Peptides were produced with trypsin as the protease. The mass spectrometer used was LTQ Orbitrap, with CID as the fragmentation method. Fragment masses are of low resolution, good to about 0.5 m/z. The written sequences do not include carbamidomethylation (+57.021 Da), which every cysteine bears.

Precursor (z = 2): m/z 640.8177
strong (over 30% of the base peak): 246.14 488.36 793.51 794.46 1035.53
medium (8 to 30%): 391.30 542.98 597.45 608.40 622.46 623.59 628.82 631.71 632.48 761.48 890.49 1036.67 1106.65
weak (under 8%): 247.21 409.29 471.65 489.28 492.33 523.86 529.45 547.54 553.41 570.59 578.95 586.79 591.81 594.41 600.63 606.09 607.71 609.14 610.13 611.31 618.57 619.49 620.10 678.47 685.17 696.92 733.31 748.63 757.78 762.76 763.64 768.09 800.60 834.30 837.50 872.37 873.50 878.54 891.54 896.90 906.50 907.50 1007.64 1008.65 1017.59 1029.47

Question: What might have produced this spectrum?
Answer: AYREGTDLEAR
Est. probability: 99%
Could also be: none in contention

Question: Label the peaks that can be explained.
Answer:
b7	793.51
y4	488.36
b9	1035.53
y2	246.14
b7 M+1	794.46
b9 M+1	1036.67
prec-H2O^2+	631.71
y8	890.49
y7	761.48
b10	1106.65
b3	391.30
y4 M+1	489.28
b8	906.50
a4	492.33
b6	678.47
y9^2+	523.86
b8 M+1	907.50
y8 M+1	891.54
b9-H2O	1017.59
a8	878.54

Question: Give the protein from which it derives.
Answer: Alcohol dehydrogenase 2 (E0H31_25100, A0A8G2IUH1, Rhizobium leguminosarum), residues 238 to 248 (not unique: other genes encoding it, 1).